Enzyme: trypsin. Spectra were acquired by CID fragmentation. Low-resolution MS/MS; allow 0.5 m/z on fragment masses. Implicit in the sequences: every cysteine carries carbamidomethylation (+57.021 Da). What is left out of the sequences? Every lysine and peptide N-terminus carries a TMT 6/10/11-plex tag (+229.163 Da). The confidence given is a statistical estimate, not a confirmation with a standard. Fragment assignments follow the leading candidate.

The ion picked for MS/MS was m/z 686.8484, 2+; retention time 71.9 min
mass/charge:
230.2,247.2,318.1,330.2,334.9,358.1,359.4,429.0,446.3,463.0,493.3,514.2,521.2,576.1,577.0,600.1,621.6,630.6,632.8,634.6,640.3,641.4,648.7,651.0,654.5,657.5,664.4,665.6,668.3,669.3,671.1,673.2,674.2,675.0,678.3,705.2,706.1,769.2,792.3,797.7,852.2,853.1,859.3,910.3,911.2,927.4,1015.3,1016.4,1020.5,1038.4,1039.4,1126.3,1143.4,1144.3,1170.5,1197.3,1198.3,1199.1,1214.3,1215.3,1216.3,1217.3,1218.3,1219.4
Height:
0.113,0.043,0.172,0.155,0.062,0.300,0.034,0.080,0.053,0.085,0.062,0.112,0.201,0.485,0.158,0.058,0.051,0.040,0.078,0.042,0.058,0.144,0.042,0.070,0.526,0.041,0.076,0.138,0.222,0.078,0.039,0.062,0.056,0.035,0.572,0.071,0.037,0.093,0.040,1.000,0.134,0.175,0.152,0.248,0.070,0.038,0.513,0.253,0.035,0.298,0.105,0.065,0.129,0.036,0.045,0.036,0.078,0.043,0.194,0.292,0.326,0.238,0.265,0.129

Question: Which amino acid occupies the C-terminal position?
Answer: R, that is, arginine.

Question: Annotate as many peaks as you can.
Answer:
| m/z | ion |
|---|---|
| 334.9 | y(2) +CR |
| 463.0 | y(3) +Q |
| 576.1 | y(4) +L |
| 705.2 | y(5) +E |
| 852.2 | y(6) +F |
| 1015.3 | y(7) +Y |
| 358.1 | b(1) +Q |
| 521.2 | b(2) +Y |
| 668.3 | b(3) +F |
| 910.3 | b(5) +EL |
| 1038.4 | b(6) +Q |
| 1198.3 | b(7) +C |
| 318.1 | y(2)-NH3 |
| 1020.5 | b(6)-H2O |
| 330.2 | a(1) |
| 493.3 | a(2) |
| 640.3 | a(3) |
| 769.2 | a(4) |
| 1170.5 | a(7) |
| 577.0 | y(4) 13C |
| 669.3 | b(3) 13C |
| 706.1 | y(5) 13C |
| 911.2 | b(5) 13C |
| 1016.4 | y(7) 13C |
| 1039.4 | b(6) 13C |
| 1199.1 | b(7) 13C |

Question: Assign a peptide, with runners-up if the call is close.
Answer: QYFELQCR
Probability correct: 99%

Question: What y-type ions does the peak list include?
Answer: y2, y3, y4, y5, y6 and y7.

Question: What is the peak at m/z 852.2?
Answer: At m/z 852.2 the ion is y(6), which denotes the last 6 residues (FELQCR), charge 1+.

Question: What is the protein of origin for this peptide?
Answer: Serine/threonine-protein kinase TAO2 (TAOK2, Q9UL54, Homo sapiens), residues 637 to 644; the same sequence is also encoded elsewhere (other genes: 1).

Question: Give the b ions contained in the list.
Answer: b1, b2, b3, b5, b6 and b7.